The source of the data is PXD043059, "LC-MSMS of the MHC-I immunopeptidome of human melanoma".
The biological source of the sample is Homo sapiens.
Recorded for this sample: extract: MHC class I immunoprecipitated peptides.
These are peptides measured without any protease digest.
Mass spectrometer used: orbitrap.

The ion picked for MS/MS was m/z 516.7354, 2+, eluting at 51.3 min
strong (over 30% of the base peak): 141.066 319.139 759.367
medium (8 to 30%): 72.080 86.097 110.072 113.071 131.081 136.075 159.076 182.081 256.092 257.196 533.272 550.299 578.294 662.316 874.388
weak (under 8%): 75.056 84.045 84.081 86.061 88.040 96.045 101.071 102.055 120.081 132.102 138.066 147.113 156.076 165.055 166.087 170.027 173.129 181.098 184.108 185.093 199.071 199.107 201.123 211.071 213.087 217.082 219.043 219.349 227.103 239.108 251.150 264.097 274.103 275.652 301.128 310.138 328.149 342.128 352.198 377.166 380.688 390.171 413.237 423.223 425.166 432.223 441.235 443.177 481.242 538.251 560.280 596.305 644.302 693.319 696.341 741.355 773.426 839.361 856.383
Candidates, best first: {"GTDPETLHY": 0.99}
PTMs: none
Formula: C45H65N11O17
Theoretical neutral mass: 1031.4560 Da
Error: +0.2 ppm
Share of listed intensity explained: 78%
Species: Homo sapiens
Stretches of unproven order: G1-T2
Assignments:
84.045 → imm E-H2O
86.097 → imm L/I
88.040 → imm D
102.055 → imm E
110.072 → imm H
131.081 → a2
136.075 → imm Y
141.066 → b2-H2O
159.076 → b2
182.081 → y1
185.093 → int DP-CO
199.071 → int TD-H2O
199.107 → int PE-CO
213.087 → int DP
217.082 → int TD
227.103 → int PE
251.150 → int LH
256.092 → b3-H2O
274.103 → b3
301.128 → y2-H2O
310.138 → int PET-H2O
319.139 → y2
328.149 → int PET
342.128 → int DPE
352.198 → int TLH
432.223 → y3
441.235 → int PETL
443.177 → int TDPE
481.242 → int ETLH
533.272 → y4
578.294 → int PETLH
644.302 → y5-H2O
662.316 → y5
741.355 → y6-H2O
759.367 → y6
856.383 → y7-H2O
874.388 → y7